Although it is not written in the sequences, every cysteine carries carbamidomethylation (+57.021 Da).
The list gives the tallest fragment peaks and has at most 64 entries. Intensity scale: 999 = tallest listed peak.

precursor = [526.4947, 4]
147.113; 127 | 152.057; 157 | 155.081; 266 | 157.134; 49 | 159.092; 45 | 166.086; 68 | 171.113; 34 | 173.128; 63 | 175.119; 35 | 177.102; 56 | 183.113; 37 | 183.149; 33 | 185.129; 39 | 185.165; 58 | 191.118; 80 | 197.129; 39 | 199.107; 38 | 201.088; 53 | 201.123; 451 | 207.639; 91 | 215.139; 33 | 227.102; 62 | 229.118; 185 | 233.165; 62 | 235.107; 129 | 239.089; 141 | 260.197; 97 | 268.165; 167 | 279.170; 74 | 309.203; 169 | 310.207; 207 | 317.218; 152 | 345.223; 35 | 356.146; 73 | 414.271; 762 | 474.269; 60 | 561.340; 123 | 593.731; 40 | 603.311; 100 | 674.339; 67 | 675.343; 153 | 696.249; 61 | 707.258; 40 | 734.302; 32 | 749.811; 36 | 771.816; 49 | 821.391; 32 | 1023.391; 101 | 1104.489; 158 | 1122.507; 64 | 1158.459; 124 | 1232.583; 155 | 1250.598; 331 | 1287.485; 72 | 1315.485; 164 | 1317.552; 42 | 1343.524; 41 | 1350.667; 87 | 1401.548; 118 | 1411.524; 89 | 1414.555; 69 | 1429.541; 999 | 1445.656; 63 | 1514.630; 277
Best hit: AAESLADPTEYENLFPGLK + a calcium ion in place of two protons (+37.947 Da) (site open)
Posterior probability: 90%
Ions assigned: 147.113 = y1+, 260.197 = y2+, 317.218 = y3+, 414.271 = y4+, 207.639 = y4++, 561.340 = y5+, 1445.656 = y12+, 1023.391 = b10+, 1429.541 = b13+, 1411.524 = b13-H2O+, 1401.548 = a13+, 268.165 = int. PGL

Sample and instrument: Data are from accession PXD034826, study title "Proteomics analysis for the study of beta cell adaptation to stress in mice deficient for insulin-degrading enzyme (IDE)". Organism: Mus musculus. The study asks how deficiency of insulin-degrading enzyme (IDE) affects protein homeostasis and the unfolded protein response in pancreatic beta cells. Islets from three IDE knockout and three wild-type non-obese diabetic (NOD) mice were compared by label-free proteomics, each sample injected three times. Sample details: strain: NOD; material: pancreatic islets. Proteolysis was carried out with trypsin. Measurements were performed with timsTOF as the instrument. Fragment peaks have been charge-reduced to 1+ wherever their charge could be determined.